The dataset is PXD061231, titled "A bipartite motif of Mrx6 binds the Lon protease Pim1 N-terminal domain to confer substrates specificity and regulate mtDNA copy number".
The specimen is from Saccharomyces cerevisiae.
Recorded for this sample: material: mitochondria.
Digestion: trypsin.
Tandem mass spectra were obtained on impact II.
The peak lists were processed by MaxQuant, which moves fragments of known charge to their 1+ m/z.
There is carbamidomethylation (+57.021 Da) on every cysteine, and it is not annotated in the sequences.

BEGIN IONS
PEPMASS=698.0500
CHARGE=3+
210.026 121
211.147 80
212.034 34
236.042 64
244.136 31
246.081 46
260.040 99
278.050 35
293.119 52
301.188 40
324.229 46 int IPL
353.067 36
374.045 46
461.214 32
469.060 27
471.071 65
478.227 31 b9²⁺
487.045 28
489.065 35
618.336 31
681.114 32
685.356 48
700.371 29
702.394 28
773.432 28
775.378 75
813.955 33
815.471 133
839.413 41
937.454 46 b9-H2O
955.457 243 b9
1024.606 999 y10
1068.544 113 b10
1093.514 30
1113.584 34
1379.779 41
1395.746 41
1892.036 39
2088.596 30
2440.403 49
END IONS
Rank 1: GFSGKEVSYIPLLAIDASPK, probability 60%